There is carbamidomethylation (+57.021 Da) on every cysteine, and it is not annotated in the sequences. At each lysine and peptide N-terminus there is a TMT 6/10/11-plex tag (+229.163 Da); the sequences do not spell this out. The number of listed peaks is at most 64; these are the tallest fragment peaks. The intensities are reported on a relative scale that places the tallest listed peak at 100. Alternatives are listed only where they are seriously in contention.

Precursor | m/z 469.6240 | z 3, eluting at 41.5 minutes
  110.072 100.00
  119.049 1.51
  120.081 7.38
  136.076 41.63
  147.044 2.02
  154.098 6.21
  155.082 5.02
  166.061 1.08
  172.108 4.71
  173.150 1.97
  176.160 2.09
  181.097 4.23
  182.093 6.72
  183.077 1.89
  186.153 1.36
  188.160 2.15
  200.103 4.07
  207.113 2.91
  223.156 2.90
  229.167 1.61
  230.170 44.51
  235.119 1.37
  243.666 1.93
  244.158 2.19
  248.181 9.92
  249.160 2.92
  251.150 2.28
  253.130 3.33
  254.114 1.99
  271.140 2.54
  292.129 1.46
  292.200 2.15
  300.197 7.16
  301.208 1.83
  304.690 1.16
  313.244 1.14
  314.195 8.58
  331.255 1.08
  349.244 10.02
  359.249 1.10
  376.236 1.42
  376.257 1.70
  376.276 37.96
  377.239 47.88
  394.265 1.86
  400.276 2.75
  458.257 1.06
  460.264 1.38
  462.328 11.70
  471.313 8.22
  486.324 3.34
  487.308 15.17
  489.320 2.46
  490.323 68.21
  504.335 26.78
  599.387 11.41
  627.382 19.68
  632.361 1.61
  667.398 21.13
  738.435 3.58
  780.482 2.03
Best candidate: FLHIYQK
Certainty: firm, 99%
Modified residues: only the fixed ones
Monoisotopic mass: 1405.8488 Da
Precursor error: +1.0 ppm
Cleavages seen: 6 of 6
From protein: Eukaryotic translation initiation factor 3 subunit M (PF3D7_0418200, Q8I1Q5)
Position in protein: 43-49
Neutral mass: 1405.850 Da
Labelled peaks: 110.072 is immonium H, 490.323 is b2, 377.239 is b1, 230.170 is whole tag, 136.076 is immonium Y, 376.276 is y1, 504.335 is y2, 667.398 is y3, 627.382 is b3, 487.308 is y2-NH3, 462.328 is a2, 599.387 is a3, 349.244 is a1, 314.195 is b3++, 120.081 is immonium F, 486.324 is y2-H2O, 223.156 is int LH-CO, 251.150 is int LH, 244.158 is y2-NH3++, 780.482 is y4, 292.129 is int YQ, 359.249 is y1-NH3

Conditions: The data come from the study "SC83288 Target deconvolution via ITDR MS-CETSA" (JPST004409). The analysed material came from Plasmodium falciparum. The sample: run type: fraction series; material: live cells; treatment: SC83288 dose series and vehicle (DMSO); thermal challenge temperature: 37 °C; TMT channels: 10-point SC83288 concentration range and DMSO; fraction: 8. The protease used was trypsin. The peptide ions were fragmented by HCD; the mass spectrometer was Q Exactive.